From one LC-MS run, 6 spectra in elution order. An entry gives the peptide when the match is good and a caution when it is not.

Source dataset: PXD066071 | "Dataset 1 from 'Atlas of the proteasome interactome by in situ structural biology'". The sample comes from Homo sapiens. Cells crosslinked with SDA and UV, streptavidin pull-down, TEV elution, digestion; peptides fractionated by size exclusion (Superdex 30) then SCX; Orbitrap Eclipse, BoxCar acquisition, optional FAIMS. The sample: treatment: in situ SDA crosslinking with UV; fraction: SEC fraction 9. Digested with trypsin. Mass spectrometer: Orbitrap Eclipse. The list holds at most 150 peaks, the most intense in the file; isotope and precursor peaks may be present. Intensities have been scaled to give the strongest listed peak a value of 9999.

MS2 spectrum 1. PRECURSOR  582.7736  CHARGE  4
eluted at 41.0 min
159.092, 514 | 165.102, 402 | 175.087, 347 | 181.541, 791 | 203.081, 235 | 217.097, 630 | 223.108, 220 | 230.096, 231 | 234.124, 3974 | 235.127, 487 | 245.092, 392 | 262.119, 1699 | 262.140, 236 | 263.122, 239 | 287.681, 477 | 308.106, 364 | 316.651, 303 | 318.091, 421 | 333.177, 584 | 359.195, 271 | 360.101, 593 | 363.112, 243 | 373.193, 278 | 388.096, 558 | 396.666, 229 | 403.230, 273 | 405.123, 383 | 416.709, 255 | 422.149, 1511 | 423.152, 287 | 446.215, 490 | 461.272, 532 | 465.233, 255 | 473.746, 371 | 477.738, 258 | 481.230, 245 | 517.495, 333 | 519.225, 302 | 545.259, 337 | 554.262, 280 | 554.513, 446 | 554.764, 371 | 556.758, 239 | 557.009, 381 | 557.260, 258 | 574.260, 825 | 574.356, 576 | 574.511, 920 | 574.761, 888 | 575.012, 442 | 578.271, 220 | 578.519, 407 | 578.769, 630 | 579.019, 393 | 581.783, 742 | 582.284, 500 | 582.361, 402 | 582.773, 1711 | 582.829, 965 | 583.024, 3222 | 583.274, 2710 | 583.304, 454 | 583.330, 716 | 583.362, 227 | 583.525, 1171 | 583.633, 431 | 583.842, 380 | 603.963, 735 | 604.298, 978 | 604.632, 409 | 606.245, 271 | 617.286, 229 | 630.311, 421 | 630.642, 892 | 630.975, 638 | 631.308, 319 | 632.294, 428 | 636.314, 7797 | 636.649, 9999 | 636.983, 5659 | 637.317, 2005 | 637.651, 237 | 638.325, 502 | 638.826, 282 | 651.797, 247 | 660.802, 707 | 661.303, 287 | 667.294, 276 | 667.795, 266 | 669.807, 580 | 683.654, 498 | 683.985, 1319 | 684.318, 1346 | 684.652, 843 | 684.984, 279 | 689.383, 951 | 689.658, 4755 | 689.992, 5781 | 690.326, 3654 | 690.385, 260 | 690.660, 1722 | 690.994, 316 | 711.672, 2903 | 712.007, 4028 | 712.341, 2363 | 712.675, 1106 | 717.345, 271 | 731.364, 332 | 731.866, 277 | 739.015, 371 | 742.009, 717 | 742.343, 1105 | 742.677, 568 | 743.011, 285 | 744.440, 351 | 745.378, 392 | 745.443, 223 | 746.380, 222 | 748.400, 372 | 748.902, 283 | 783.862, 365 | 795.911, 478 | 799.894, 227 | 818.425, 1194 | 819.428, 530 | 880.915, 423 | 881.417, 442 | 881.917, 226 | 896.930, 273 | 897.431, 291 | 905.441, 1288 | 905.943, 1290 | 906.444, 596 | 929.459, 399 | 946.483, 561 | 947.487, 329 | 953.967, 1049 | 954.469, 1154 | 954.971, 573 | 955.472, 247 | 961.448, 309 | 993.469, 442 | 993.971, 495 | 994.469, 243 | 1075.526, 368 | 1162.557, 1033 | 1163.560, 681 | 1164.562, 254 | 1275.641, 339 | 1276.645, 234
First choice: NFC[Carbamidomethyl]PPNHWLSEQEDIKADK
Confidence in the match: 99%
Chemical formula: C102H150N28O33S
Theoretical neutral mass: 2327.0641 Da
Matched intensity: 52%
Precursor neutral mass: 2327.065 Da
Peak annotations:
mz,ion
262.140,y(2)+
333.177,y(3)+
461.272,y(4)+
574.356,y(5)+
287.681,y(5)++
689.383,y(6)+
818.425,y(7)+
946.483,y(8)+
473.746,y(8)++
1075.526,y(9)+
1162.557,y(10)+
1275.641,y(11)+
731.364,y(12)++
799.894,y(13)++
905.441,y(15)++
603.963,y(15)+++
953.967,y(16)++
636.314,y(16)+++
517.495,y(17)++++
554.262,y(18)++++
262.119,b(2)+
422.149,b(3)+
929.459,y(8)-NH3+
465.233,y(8)-NH3++
896.930,y(15)-NH3++
245.092,b(2)-NH3+
405.123,b(3)-NH3+
574.761,b(9)-H2O++
234.124,a(2)+
578.271,p-H2O++++
578.519,p-NH3++++
582.773,p++++
308.106,internal FC[Carbamidomethyl]
446.215,internal PPNH
632.294,internal PPNHW
745.378,internal PPNHWL
159.092,immonium W
235.127,a(2)+ iso1
263.122,b(2)+ iso1
423.152,b(3)+ iso1
554.513,y(18)++++ iso1
554.764,y(18)++++ iso2
578.769,p-NH3++++ iso1
579.019,p-NH3++++ iso2
583.024,p++++ iso1
583.274,p++++ iso2
604.298,y(15)+++ iso1
604.632,y(15)+++ iso2
636.649,y(16)+++ iso1
636.983,y(16)+++ iso2
637.317,y(16)+++ iso3
731.866,y(12)++ iso1
746.380,internal PPNHWL iso1
819.428,y(7)+ iso1
897.431,y(15)-NH3++ iso1
905.943,y(15)++ iso1
906.444,y(15)++ iso2
947.487,y(8)+ iso1
954.469,y(16)++ iso1
954.971,y(16)++ iso2
955.472,y(16)++ iso3
1163.560,y(10)+ iso1
1164.562,y(10)+ iso2
1276.645,y(11)+ iso1

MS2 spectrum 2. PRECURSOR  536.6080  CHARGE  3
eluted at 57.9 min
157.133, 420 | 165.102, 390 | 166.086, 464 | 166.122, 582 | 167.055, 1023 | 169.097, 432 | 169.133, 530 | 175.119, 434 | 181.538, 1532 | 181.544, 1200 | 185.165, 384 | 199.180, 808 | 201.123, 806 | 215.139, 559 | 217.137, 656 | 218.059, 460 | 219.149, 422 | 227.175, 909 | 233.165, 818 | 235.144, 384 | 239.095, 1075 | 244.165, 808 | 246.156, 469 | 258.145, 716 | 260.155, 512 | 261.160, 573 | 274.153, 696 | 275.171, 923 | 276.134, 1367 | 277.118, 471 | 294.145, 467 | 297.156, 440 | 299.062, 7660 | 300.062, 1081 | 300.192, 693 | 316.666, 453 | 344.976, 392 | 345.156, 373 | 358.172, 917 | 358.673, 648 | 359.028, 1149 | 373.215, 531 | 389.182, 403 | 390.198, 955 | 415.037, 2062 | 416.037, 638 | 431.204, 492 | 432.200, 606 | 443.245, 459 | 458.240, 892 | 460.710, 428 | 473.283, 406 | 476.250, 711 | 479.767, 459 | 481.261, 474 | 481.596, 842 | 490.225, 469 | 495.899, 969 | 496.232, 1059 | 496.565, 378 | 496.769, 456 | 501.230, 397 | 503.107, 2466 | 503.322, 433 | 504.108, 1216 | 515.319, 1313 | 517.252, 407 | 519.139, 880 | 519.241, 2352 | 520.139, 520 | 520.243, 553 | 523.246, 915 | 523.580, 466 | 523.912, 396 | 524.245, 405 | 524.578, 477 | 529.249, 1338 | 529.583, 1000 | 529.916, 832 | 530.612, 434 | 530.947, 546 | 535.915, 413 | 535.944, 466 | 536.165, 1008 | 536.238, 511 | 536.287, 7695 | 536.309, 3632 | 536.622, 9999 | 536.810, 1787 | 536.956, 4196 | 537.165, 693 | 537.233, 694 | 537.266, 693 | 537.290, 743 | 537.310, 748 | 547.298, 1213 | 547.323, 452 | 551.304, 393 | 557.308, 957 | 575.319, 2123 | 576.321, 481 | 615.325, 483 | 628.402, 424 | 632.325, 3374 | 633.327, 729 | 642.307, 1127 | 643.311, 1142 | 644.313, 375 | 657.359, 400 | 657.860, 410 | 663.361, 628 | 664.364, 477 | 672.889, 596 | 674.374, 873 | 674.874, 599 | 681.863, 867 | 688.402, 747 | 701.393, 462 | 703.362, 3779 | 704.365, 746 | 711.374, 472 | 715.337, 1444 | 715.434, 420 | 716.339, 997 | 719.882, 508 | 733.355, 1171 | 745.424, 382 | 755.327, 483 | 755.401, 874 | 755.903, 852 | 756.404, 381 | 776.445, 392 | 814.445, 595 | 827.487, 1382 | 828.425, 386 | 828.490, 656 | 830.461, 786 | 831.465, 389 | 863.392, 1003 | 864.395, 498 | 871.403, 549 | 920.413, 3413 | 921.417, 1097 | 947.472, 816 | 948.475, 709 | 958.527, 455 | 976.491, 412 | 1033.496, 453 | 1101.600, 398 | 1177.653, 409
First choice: FQSIVIGC[Carbamidomethyl]ALEDQK
Confidence in the match: 99%
Chemical formula: C70H114N18O23S
Theoretical neutral mass: 1606.8025 Da
Matched intensity: 22%
Precursor neutral mass: 1606.802 Da
Peak annotations:
mz,ion
275.171,y(2)+
390.198,y(3)+
519.241,y(4)+
632.325,y(5)+
316.666,y(5)++
703.362,y(6)+
863.392,y(7)+
432.200,y(7)++
920.413,y(8)+
460.710,y(8)++
1033.496,y(9)+
517.252,y(9)++
276.134,b(2)+
476.250,b(4)+
575.319,b(5)+
688.402,b(6)+
745.424,b(7)+
976.491,b(9)+
258.145,y(2)-NH3+
501.230,y(4)-H2O+
345.156,b(3)-H2O+
458.240,b(4)-H2O+
557.308,b(5)-H2O+
547.323,a(5)+
300.192,internal SIV
520.243,y(4)+ iso1
576.321,b(5)+ iso1
633.327,y(5)+ iso1
704.365,y(6)+ iso1
864.395,y(7)+ iso1
921.417,y(8)+ iso1

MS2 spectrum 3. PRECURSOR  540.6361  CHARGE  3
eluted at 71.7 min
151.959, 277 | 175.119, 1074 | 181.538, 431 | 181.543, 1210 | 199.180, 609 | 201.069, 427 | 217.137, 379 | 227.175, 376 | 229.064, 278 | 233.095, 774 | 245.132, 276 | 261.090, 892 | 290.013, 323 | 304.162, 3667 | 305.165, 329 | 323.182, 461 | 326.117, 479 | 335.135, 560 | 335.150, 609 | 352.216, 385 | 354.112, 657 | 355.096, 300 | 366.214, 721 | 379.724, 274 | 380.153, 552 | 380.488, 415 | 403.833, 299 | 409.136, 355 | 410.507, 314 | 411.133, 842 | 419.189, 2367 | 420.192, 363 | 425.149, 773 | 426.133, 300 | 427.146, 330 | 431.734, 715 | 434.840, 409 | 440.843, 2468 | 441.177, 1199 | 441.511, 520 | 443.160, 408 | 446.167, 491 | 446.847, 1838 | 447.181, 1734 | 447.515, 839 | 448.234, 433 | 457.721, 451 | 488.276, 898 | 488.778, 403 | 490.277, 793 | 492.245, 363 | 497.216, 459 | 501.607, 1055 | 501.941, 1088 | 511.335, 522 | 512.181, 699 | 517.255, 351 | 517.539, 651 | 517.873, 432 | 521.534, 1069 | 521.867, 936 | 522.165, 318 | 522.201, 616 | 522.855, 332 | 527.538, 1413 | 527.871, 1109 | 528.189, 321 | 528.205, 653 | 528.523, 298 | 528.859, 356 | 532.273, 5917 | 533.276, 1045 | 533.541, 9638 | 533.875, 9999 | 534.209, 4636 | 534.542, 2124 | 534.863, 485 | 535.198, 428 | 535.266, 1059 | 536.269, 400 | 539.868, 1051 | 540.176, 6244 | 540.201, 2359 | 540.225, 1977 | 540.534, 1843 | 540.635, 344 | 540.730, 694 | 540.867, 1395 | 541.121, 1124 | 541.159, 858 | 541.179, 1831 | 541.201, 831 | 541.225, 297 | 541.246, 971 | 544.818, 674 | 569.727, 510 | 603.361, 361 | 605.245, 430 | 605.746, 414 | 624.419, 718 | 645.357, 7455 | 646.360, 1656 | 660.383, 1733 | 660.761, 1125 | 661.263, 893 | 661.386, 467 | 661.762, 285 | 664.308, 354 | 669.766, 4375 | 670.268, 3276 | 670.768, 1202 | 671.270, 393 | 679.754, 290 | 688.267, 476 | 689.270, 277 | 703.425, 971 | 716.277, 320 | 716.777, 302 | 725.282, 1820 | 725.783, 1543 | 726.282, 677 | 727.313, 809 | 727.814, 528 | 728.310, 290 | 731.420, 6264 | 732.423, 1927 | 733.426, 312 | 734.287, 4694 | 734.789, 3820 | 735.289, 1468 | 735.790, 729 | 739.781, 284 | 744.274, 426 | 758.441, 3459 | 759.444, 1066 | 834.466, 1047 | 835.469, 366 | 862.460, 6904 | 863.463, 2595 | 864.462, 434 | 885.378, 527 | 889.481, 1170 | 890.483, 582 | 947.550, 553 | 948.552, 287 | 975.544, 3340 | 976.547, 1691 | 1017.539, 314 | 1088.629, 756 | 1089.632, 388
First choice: RIGYLGAMLLLDER
Confidence in the match: 99%
Chemical formula: C72H122N20O20S
Theoretical neutral mass: 1618.8865 Da
Matched intensity: 36%
Precursor neutral mass: 1618.886 Da
Peak annotations:
mz,ion
175.119,y(1)+
304.162,y(2)+
419.189,y(3)+
532.273,y(4)+
645.357,y(5)+
323.182,y(5)++
758.441,y(6)+
379.724,y(6)++
889.481,y(7)+
1017.539,y(9)+
490.277,b(4)+
603.361,b(5)+
660.383,b(6)+
731.420,b(7)+
366.214,b(7)++
862.460,b(8)+
431.734,b(8)++
975.544,b(9)+
488.276,b(9)++
1088.629,b(10)+
544.818,b(10)++
703.425,a(7)+
834.466,a(8)+
947.550,a(9)+
540.635,p+++
199.180,internal LL-CO
217.137,internal ML-CO
227.175,internal LL
245.132,internal ML
305.165,y(2)+ iso1
420.192,y(3)+ iso1
488.778,b(9)++ iso1
533.276,y(4)+ iso1
646.360,y(5)+ iso1
661.386,b(6)+ iso1
732.423,b(7)+ iso1
733.426,b(7)+ iso2
759.444,y(6)+ iso1
835.469,a(8)+ iso1
863.463,b(8)+ iso1
864.462,b(8)+ iso2
890.483,y(7)+ iso1
948.552,a(9)+ iso1
976.547,b(9)+ iso1
1089.632,b(10)+ iso1

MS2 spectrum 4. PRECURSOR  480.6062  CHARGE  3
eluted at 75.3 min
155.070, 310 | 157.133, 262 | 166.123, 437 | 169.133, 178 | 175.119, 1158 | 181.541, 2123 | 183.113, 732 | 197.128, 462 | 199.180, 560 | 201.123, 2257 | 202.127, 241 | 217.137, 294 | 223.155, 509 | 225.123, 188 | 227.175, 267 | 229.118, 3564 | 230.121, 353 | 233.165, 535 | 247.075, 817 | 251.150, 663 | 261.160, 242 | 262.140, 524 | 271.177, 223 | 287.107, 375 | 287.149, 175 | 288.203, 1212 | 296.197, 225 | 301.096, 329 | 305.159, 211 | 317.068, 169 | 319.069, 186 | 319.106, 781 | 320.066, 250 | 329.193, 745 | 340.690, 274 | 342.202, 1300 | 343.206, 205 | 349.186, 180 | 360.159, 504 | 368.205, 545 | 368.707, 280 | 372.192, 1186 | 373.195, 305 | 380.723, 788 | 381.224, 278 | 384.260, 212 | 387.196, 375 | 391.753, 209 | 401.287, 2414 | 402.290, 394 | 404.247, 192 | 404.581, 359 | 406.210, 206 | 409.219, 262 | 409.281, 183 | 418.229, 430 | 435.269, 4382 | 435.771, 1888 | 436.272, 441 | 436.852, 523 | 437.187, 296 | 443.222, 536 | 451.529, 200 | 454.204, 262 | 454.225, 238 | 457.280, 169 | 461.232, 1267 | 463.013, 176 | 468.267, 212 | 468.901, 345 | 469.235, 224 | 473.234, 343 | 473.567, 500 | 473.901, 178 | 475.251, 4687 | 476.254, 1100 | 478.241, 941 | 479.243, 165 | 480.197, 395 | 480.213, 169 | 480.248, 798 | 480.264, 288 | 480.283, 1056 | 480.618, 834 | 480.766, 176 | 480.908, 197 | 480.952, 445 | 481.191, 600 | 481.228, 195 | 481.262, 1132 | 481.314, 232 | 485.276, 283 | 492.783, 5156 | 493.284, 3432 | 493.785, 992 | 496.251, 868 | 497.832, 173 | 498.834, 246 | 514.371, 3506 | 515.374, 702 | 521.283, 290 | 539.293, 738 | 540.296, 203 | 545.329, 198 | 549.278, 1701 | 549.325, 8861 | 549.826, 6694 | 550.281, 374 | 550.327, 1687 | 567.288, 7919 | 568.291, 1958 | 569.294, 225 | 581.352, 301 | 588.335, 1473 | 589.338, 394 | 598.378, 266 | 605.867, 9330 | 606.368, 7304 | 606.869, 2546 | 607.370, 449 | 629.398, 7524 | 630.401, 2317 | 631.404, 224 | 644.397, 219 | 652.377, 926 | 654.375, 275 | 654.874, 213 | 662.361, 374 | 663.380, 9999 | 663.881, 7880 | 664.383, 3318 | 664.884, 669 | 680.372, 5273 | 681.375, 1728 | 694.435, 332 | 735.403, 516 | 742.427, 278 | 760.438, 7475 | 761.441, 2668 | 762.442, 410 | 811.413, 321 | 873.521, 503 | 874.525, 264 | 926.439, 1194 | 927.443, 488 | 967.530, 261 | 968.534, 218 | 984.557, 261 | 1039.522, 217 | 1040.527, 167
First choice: HIGTSAIMDLLLR
Confidence in the match: 70%
Other contenders: HIGTSALMDLLLR (prob. 25%)
Mass alone cannot separate the I and L versions.
Precursor neutral mass: 1438.797 Da
Peak annotations for the first candidate:
mz,ion
175.119,y(1)+
288.203,y(2)+
401.287,y(3)+
514.371,y(4)+
629.398,y(5)+
760.438,y(6)+
380.723,y(6)++
873.521,y(7)+
251.150,b(2)+
409.219,b(4)+
496.251,b(5)+
567.288,b(6)+
680.372,b(7)+
340.690,b(7)++
811.413,b(8)+
406.210,b(8)++
926.439,b(9)+
1039.522,b(10)+
271.177,y(2)-NH3+
384.260,y(3)-NH3+
742.427,y(6)-H2O+
478.241,b(5)-H2O+
549.278,b(6)-H2O+
662.361,b(7)-H2O+
223.155,a(2)+
381.224,a(4)+
539.293,a(6)+
652.377,a(7)+
342.202,internal DLL
360.159,internal IMD
343.206,internal DLL iso1
402.290,y(3)+ iso1
479.243,b(5)-H2O+ iso1
515.374,y(4)+ iso1
540.296,a(6)+ iso1
550.281,b(6)-H2O+ iso1
568.291,b(6)+ iso1
569.294,b(6)+ iso2
630.401,y(5)+ iso1
631.404,y(5)+ iso2
681.375,b(7)+ iso1
761.441,y(6)+ iso1
762.442,y(6)+ iso2
874.525,y(7)+ iso1
927.443,b(9)+ iso1
1040.527,b(10)+ iso1

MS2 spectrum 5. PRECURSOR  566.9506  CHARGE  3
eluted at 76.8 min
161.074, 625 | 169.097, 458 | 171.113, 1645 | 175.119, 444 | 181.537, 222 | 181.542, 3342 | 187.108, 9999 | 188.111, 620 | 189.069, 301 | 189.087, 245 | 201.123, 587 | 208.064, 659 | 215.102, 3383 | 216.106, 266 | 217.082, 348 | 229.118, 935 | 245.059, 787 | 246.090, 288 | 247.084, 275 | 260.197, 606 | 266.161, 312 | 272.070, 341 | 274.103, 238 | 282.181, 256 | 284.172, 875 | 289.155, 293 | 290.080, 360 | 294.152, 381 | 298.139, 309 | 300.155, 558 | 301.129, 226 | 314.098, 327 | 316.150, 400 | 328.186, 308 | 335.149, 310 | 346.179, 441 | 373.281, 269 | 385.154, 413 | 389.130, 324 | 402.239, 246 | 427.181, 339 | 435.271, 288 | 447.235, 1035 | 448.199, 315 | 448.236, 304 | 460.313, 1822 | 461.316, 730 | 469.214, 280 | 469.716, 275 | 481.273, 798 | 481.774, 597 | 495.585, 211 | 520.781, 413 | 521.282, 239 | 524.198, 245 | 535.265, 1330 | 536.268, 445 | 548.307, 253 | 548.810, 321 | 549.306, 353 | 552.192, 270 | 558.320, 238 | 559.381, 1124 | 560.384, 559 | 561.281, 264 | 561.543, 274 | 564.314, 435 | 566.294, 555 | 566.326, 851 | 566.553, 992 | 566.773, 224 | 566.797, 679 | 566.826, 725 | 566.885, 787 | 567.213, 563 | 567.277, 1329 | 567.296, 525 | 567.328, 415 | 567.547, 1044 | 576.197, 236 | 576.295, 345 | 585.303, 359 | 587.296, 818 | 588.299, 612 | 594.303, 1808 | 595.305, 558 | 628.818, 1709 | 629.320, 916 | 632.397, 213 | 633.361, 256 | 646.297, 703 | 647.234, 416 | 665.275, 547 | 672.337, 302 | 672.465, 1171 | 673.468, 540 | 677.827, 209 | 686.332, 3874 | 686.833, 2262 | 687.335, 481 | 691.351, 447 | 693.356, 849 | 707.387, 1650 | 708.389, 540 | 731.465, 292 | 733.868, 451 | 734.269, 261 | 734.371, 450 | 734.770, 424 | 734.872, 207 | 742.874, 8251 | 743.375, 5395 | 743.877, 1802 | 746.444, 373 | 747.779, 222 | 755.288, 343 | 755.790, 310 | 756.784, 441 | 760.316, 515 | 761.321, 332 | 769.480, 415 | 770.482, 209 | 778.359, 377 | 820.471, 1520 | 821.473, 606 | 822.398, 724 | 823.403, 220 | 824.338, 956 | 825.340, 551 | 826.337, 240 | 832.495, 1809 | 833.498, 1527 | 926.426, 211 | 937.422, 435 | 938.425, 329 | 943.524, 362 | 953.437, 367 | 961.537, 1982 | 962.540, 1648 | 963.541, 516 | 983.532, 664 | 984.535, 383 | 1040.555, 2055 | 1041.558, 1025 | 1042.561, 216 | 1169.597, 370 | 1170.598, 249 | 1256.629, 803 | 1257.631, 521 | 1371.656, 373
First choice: DVLDSEGYLLFYHK
Confidence in the match: 99%
Chemical formula: C80H115N17O24
Theoretical neutral mass: 1697.8301 Da
Matched intensity: 52%
Precursor neutral mass: 1697.830 Da
Peak annotations:
mz,ion
284.172,y(2)+
447.235,y(3)+
594.303,y(4)+
707.387,y(5)+
820.471,y(6)+
983.532,y(7)+
1040.555,y(8)+
520.781,y(8)++
1169.597,y(9)+
585.303,y(9)++
1256.629,y(10)+
628.818,y(10)++
1371.656,y(11)+
686.332,y(11)++
742.874,y(12)++
495.585,y(12)+++
215.102,b(2)+
328.186,b(3)+
266.161,y(2)-H2O+
576.295,y(9)-H2O++
733.868,y(12)-H2O++
187.108,a(2)+
189.087,internal SE-CO
201.123,internal LD-CO
217.082,internal SE
229.118,internal LD
274.103,internal SEG
298.139,internal LDS-H2O
301.129,internal YH
316.150,internal LDS
389.130,internal DSEG
448.199,internal FYH
561.281,internal LFYH
188.111,a(2)+ iso1
216.106,b(2)+ iso1
448.236,y(3)+ iso1
521.282,y(8)++ iso1
595.305,y(4)+ iso1
629.320,y(10)++ iso1
686.833,y(11)++ iso1
687.335,y(11)++ iso2
708.389,y(5)+ iso1
734.371,y(12)-H2O++ iso1
734.872,y(12)-H2O++ iso2
743.375,y(12)++ iso1
743.877,y(12)++ iso2
821.473,y(6)+ iso1
984.535,y(7)+ iso1
1041.558,y(8)+ iso1
1042.561,y(8)+ iso2
1170.598,y(9)+ iso1
1257.631,y(10)+ iso1

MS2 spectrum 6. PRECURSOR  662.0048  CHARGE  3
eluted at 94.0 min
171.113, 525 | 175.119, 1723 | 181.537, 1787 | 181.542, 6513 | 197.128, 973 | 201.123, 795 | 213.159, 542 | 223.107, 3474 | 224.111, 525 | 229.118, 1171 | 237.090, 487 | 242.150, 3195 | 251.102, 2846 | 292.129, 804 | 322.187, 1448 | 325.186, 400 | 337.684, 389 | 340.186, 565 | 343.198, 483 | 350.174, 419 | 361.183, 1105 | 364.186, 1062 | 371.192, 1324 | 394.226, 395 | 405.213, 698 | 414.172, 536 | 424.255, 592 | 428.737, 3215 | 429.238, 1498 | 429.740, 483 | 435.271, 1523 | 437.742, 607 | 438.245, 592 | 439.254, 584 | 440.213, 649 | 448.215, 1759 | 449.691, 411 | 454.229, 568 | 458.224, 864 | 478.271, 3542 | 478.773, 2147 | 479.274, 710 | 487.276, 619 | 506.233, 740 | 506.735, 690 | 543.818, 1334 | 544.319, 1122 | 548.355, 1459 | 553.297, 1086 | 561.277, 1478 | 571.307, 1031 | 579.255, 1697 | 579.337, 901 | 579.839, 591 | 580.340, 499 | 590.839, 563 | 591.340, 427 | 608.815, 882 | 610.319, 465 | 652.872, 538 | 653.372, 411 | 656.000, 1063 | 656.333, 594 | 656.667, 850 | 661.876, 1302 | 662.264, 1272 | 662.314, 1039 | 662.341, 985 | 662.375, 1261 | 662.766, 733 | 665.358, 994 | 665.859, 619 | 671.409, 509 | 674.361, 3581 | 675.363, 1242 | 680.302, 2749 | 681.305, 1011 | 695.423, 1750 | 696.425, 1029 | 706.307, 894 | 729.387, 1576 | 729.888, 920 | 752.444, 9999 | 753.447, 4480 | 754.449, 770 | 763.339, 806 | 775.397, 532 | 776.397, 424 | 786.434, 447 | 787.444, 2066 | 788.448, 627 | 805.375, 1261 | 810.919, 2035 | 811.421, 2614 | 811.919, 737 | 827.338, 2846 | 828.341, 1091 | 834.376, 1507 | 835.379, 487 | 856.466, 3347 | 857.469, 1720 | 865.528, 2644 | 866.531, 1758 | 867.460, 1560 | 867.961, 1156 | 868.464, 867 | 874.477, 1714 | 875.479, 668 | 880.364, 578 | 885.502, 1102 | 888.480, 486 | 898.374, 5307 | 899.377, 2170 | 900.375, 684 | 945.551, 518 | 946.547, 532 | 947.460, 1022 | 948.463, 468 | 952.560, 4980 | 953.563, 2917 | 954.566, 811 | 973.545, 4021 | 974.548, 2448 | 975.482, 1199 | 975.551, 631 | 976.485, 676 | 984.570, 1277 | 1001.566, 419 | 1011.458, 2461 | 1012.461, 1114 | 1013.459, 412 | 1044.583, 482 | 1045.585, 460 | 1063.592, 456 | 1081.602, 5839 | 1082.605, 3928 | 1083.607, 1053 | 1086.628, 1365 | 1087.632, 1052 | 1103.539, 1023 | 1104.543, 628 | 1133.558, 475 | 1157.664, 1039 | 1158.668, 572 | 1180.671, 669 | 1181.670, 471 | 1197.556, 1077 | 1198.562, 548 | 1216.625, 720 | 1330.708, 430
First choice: RFAADIISVLAM[Oxidation]TMSGER
Confidence in the match: 99%
Chemical formula: C84H142N24O27S2
Theoretical neutral mass: 1982.9918 Da
Matched intensity: 43%
Precursor neutral mass: 1982.993 Da
Peak annotations:
mz,ion
175.119,y(1)+
361.183,y(3)+
448.215,y(4)+
579.255,y(5)+
680.302,y(6)+
827.338,y(7)+
414.172,y(7)++
898.374,y(8)+
449.691,y(8)++
1011.458,y(9)+
506.233,y(9)++
1197.556,y(11)+
561.277,b(5)+
674.361,b(6)+
337.684,b(6)++
787.444,b(7)+
394.226,b(7)++
874.477,b(8)+
437.742,b(8)++
973.545,b(9)+
487.276,b(9)++
1086.628,b(10)+
543.818,b(10)++
1157.664,b(11)+
579.337,b(11)++
763.339,y(7)-CH4SO+
834.376,y(8)-CH4SO+
880.364,y(8)-H2O+
947.460,y(9)-CH4SO+
1133.558,y(11)-CH4SO+
856.466,b(8)-H2O+
428.737,b(8)-H2O++
478.271,b(9)-H2O++
945.551,a(9)+
656.000,p-H2O+++
371.192,internal AADI
429.238,b(8)-H2O++ iso1
429.740,b(8)-H2O++ iso2
438.245,b(8)++ iso1
478.773,b(9)-H2O++ iso1
479.274,b(9)-H2O++ iso2
506.735,y(9)++ iso1
544.319,b(10)++ iso1
579.839,b(11)++ iso1
580.340,b(11)++ iso2
656.333,p-H2O+++ iso1
656.667,p-H2O+++ iso2
675.363,b(6)+ iso1
681.305,y(6)+ iso1
788.448,b(7)+ iso1
828.341,y(7)+ iso1
835.379,y(8)-CH4SO+ iso1
857.469,b(8)-H2O+ iso1
875.479,b(8)+ iso1
899.377,y(8)+ iso1
900.375,y(8)+ iso2
946.547,a(9)+ iso1
948.463,y(9)-CH4SO+ iso1
974.548,b(9)+ iso1
975.551,b(9)+ iso2
1012.461,y(9)+ iso1
1013.459,y(9)+ iso2
1087.632,b(10)+ iso1
1158.668,b(11)+ iso1
1198.562,y(11)+ iso1